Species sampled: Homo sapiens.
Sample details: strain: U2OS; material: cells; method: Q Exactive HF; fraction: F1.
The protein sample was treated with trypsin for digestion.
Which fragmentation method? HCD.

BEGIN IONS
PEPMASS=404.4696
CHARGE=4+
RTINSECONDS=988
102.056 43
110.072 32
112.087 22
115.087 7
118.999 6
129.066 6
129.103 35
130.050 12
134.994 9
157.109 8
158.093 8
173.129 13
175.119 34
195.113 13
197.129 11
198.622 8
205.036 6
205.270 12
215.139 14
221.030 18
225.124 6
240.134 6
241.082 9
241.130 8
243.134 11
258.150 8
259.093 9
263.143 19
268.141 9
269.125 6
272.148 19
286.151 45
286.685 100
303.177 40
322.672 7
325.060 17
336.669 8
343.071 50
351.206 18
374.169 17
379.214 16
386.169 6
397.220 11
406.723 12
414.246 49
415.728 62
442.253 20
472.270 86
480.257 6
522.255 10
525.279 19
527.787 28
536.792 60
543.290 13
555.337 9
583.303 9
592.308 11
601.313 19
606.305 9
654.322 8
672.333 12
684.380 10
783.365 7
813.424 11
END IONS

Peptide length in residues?
The peptide has 12 residues.

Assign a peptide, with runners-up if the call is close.
REKEELEEIRQR, 99%

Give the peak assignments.
y1 at 175.12, y2 at 303.18, y4^2 at 286.69, y5^2 at 351.21, y6^2 at 415.73, y7^2 at 472.27, y8^2 at 536.79, y9^2 at 601.31, b2 at 286.15, b3 at 414.25, b4 at 543.29, b4^2 at 272.15, b5 at 672.33, b5^2 at 336.67, b8^2 at 522.26, y1-18 at 157.11, y1-17 at 158.09, y3-17 at 442.25, y4-17 at 555.34, y5-17 at 684.38, y6-17 at 813.42, y6-18^2 at 406.72, y8-18^2 at 527.79, y9-18^2 at 592.31, b2-18 at 268.14, b2-17 at 269.13, b3-17 at 397.22, b3-18^2 at 198.62, b4-18 at 525.28, b4-18^2 at 263.14, b5-18 at 654.32, int. EL-28 at 215.14, int. EL-18 at 225.12, int. EE-18 at 241.08, int. EL at 243.13, int. EE at 259.09, imm(E) at 102.06, imm(R-17) at 112.09

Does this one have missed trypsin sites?
Cleavage did not occur after R1, K3 and R10; the total is 3.